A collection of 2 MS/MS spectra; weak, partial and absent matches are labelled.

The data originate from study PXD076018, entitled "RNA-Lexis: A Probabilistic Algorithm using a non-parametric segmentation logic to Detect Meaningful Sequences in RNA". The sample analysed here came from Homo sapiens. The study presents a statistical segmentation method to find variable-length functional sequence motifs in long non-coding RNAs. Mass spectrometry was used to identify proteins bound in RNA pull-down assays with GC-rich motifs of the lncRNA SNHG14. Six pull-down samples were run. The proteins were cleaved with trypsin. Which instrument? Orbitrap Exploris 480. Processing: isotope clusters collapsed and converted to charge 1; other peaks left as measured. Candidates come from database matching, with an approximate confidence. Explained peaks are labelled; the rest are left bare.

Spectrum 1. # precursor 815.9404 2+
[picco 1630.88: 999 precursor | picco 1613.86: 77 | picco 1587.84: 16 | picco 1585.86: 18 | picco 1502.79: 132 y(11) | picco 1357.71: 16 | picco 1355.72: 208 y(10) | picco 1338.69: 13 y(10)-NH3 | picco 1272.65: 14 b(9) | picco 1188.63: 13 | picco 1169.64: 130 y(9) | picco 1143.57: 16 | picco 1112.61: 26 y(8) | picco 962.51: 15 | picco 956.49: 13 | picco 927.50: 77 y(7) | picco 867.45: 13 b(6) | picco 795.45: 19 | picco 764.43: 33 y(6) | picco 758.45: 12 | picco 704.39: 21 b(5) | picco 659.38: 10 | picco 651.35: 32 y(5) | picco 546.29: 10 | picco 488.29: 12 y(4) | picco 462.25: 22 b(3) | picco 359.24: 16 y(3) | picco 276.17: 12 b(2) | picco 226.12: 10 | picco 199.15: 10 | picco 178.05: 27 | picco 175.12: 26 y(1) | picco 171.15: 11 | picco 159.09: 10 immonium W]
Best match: KFWGK(cam)YLYEIAR
Certainty: 0.90
Alternative assignments: none
Precursor mass error: -0.3 ppm
Explained intensity: 86%
Bond coverage: 10 of 11

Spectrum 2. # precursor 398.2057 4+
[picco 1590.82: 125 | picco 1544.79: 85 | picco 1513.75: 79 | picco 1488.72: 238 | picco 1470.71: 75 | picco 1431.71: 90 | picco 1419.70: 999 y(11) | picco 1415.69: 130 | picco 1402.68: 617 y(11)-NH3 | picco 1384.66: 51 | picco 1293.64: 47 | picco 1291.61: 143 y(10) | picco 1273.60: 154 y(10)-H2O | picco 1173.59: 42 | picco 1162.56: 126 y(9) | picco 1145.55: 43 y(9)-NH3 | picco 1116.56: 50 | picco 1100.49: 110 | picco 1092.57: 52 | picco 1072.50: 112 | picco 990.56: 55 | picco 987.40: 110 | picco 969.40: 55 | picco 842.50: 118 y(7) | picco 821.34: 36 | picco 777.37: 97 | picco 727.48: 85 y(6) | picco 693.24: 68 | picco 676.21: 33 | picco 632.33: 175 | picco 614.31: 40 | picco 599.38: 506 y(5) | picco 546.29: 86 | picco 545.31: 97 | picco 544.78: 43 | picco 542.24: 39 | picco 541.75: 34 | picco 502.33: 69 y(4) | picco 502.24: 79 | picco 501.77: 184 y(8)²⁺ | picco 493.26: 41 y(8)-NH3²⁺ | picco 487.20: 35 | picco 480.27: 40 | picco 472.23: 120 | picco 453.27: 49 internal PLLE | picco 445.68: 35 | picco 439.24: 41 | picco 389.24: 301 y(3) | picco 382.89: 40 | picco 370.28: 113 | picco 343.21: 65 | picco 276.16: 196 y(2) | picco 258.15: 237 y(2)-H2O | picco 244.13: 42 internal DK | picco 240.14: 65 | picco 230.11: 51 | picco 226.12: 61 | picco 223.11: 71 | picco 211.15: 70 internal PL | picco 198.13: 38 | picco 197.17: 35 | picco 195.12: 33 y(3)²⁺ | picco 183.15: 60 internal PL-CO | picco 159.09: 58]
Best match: (cam)-LKEC(cam)C(cam)DKPLLEK
Certainty: 0.60
Alternative assignments: LK(cam)EC(cam)C(cam)DKPLLEK [0.25]